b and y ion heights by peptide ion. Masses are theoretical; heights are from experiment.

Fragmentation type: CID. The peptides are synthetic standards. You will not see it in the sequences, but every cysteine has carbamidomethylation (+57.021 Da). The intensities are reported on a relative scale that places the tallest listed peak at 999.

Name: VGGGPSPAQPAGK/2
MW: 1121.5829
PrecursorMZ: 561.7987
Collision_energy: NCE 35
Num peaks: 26
204.134 70 y2
214.119 20 b3
271.140 70 b4
275.171 30 y3
334.690 30 y7 2+
368.193 20 b5
372.224 999 y4
378.206 20 y8 2+
426.732 380 y9 2+
455.225 200 b6
483.754 270 y11 2+
500.283 80 y5
512.265 300 y12 2+
552.278 330 b7
571.320 30 y6
623.315 70 b8
668.373 569 y7
751.373 569 b9
755.405 80 y8
848.426 10 b10
852.457 290 y9
909.479 30 y10
919.463 80 b11
966.500 30 y11
976.485 30 b12
1023.522 20 y12

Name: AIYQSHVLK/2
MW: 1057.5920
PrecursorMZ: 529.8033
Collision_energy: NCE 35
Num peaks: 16
185.128 70 b2
260.197 70 y2
292.182 90 y5 2+
348.192 40 b3
359.265 60 y3
437.743 999 y7 2+
476.250 20 b4
494.285 110 y8 2+
496.324 80 y4
563.282 20 b5
583.356 290 y5
700.341 40 b6
711.415 230 y6
799.410 120 b7
874.478 609 y7
912.494 160 b8

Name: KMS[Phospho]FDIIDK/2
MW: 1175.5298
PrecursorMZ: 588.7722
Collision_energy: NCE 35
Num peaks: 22
244.658 120 y4 2+
260.143 330 b2
262.140 370 y2
287.608 40 b4 2+
302.171 30 y5 2+
345.122 90 b5 2+
375.224 350 y3
401.664 370 b6 2+
427.141 110 b3
458.206 999 b7 2+
459.204 150 y7 2+
488.308 739 y4
524.725 190 y8 2+
574.209 210 b4
603.335 200 y5
689.236 450 b5
750.403 519 y6
802.320 190 b6
915.405 350 b7
917.402 310 y7
1030.432 240 b8
1048.442 190 y8